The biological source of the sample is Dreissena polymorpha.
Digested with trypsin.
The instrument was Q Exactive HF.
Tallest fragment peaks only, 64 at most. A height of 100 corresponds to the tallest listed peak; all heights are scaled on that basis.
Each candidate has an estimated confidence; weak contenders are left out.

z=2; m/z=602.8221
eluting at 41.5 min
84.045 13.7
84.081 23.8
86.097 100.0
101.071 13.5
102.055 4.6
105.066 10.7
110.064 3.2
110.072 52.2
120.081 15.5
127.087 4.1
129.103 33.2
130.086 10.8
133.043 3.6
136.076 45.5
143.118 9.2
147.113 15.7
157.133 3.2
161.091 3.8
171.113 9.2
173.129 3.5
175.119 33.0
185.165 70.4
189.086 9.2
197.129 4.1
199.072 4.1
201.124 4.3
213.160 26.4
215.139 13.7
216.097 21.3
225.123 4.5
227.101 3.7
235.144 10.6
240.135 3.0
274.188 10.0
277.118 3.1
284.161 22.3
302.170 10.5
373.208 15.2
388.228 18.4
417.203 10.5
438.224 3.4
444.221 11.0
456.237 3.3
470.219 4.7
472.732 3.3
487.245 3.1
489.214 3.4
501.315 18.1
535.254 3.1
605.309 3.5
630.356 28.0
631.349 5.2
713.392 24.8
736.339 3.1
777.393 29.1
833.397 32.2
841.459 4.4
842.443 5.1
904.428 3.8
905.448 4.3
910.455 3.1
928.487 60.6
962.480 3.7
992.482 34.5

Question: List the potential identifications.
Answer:
#1 VLSQM[+15.9949]ELNVR: firm

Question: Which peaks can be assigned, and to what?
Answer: 175.119: y1 +R, 274.188: y2 +V, 388.228: y3 +N, 501.315: y4 +L, 630.356: y5 +E, 777.393: y6 +M[+15.9949], 905.448: y7 +Q, 992.482: y8 +S, 213.160: b2 +VL, 713.392: y6-CH4SO, 444.221: y7-H2O++, 928.487: y8-CH4SO, 185.165: a2, 84.045: immonium E-H2O, 86.097: immonium L/I, 101.071: immonium Q, 102.055: immonium E
Likely co-fragmented peptide: STIAPMVQC[+57.0215]AK (2+, m/z 603.30): 147.113: y1, 189.086: b2, 302.170: b3, 373.208: b4, 605.309: y5, 833.397: y7